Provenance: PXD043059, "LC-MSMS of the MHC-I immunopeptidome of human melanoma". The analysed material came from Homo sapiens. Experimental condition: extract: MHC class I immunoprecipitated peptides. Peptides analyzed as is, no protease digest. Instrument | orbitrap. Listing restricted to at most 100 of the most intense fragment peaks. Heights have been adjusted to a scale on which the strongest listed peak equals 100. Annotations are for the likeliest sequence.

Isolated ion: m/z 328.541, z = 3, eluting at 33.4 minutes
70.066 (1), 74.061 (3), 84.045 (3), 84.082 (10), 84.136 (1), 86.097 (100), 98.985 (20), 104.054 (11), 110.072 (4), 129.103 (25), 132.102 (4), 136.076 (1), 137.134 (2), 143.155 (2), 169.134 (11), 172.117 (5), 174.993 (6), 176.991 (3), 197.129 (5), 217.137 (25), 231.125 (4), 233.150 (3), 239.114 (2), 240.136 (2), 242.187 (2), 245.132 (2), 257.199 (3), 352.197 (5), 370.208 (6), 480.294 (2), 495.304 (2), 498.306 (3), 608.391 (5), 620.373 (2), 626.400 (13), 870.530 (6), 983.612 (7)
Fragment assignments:
74.061 → Imm-T
84.082 → Imm-K-NH3
86.097 → Imm-L/I
104.054 → Imm-M
110.072 → Imm-H
132.102 → y1+
217.137 → a2+
233.150 → y2+
239.114 → int HT
242.187 → int IK
245.132 → b2+
257.199 → int KK
352.197 → y3-H2O+
370.208 → y3+
480.294 → y4-H2O+
495.304 → int KKHT
498.306 → y4+
608.391 → y5-H2O+
626.400 → y5+
870.530 → y7+
983.612 → precursor+
Interpretation: LMIKKHTL
ID confidence: very high
Modified residues: none; Matched intensity: 70%; Cleavages seen: 7 of 7; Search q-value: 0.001; Source protein: Synphilin-1 (SNCAIP, Q9Y6H5); Protein positions: 719-726; Neutral mass: 982.601 Da